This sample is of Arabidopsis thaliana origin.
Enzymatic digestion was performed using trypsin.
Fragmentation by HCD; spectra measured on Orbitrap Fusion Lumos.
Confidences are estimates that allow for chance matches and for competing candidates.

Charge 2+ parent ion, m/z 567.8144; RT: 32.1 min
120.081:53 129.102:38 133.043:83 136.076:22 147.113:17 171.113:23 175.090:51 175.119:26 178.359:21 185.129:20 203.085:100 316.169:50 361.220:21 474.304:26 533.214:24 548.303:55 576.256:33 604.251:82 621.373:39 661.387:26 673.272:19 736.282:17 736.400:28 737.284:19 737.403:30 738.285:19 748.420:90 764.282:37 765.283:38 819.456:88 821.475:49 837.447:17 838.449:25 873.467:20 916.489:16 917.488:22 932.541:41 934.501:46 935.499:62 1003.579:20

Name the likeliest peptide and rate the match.
MALASIGSSVAK
Confidence: very high, 99%

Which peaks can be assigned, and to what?
  147.11 y1
  548.30 y6
  661.39 y7
  748.42 y8
  819.46 y9
  932.54 y10
  1003.58 y11
  203.09 b2
  316.17 b3
  129.10 y1-H2O
  175.09 a2

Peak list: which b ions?
b2 and b3.